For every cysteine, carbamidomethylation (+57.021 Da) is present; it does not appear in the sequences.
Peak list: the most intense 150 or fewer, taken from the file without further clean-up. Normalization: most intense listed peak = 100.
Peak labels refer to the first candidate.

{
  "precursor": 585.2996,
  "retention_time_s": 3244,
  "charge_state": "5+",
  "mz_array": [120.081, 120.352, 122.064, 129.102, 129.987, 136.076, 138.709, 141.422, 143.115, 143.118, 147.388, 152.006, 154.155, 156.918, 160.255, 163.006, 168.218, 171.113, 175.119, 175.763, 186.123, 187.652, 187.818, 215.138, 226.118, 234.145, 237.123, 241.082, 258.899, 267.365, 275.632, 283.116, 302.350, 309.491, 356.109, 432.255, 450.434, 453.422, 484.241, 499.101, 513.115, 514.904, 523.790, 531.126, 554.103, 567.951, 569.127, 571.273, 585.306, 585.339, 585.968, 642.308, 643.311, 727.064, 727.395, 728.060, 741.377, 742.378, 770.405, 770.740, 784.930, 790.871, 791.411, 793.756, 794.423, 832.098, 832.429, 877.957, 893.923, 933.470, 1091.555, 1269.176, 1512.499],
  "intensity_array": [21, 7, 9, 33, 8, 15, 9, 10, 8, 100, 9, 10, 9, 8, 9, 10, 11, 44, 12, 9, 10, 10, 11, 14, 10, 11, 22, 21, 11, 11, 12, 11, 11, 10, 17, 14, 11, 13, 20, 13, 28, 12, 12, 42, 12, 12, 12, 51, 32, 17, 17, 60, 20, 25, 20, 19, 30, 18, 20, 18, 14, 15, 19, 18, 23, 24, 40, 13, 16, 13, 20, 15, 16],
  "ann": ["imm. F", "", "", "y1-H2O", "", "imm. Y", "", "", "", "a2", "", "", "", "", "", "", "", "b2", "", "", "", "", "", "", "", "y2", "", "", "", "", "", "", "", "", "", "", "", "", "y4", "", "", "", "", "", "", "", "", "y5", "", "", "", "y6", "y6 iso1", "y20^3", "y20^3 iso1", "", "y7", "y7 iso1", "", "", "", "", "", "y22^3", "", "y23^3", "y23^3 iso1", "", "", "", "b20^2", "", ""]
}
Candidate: GLEEDAEGLRAFAAMHKELIVASSYSK (0.90)
Mods: none; Chemical formula: C128H204N34O42S; Precursor error: +0.8 ppm; Backbone bonds with an ion: 9 of 26; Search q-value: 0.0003; Protein match: Aspartate aminotransferase (aspC, P00509); Residues: 220-246; Stretches of unproven order: G1-L2, A6-E7, G8-I20, S24-Y25, S26-K27

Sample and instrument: Organism: Escherichia coli. Sample details: material: Fanconi anaemia monoubiquitin ligase complex; extract: SCX fractionation; fraction: SCX 25 to 28. Protein cleavage by trypsin. Recorded on Q Exactive.